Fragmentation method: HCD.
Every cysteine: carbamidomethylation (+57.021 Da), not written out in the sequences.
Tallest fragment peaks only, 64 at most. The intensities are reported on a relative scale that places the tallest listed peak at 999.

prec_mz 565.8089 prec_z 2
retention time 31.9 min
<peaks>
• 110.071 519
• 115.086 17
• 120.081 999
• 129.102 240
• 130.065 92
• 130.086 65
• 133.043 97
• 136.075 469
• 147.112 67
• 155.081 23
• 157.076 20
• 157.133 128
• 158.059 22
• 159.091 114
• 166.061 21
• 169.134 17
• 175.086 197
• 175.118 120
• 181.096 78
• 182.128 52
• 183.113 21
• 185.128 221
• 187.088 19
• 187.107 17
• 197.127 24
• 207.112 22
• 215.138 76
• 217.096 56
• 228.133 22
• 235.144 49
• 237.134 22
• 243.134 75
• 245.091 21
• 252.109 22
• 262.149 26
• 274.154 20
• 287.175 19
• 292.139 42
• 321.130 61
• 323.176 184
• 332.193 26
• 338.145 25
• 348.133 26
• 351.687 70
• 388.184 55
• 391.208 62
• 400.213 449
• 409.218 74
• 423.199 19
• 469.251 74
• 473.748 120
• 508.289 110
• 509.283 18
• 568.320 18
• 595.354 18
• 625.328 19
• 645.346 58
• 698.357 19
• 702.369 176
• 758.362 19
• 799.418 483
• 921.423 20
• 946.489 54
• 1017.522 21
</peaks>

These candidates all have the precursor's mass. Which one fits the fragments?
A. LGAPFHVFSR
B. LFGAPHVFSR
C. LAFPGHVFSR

C, namely LAFPGHVFSR. Matching b and y ions: 7 for A, 7 for B and 15 for C.

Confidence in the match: 0.99
Annotation: {"110.071": "imm H", "120.081": "imm F", "155.081": "int. PG", "157.133": "a2", "175.118": "y1", "185.128": "b2", "237.134": "int. HV", "262.149": "y2", "292.139": "int. PGH", "323.176": "y5++", "332.193": "b3", "351.687": "y6++", "391.208": "y3-H2O", "400.213": "y7++", "409.218": "y3", "473.748": "y8++", "508.289": "y4", "645.346": "y5", "702.369": "y6", "799.418": "y7", "946.489": "y8", "1017.522": "y9"}